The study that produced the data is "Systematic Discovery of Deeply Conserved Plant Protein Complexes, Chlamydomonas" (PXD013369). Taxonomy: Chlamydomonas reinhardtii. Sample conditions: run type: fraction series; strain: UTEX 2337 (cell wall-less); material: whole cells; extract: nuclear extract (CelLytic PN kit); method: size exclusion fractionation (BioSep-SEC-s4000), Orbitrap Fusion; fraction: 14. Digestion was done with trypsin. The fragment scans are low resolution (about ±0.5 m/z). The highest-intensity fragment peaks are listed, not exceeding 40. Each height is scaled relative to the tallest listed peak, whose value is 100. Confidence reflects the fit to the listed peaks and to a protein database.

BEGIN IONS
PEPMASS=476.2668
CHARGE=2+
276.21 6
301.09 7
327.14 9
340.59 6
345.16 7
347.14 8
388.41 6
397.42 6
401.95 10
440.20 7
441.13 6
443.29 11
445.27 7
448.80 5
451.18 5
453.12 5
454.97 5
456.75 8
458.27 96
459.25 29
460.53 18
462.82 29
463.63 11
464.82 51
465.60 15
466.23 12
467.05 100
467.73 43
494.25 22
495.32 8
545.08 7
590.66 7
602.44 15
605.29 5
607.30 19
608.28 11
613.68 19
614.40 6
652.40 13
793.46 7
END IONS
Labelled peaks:
y2 276.21
b4-H2O 327.14
b4 345.16
y3 347.14
b5-H2O 440.20
b5 458.27
b5 M+1 459.25
precursor-H2O++ 467.05
y4 494.25
y4 M+1 495.32
b6 605.29
y5 607.30
y7 793.46
Matches:
1) GTSVIFATR [99%]
Bonds covered: 5 of 8; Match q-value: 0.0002; Protein: G8 domain-containing protein (CHLRE_06g279700v5, A0A2K3DPJ3); Protein positions: 743-751; Precursor neutral mass: 950.519 Da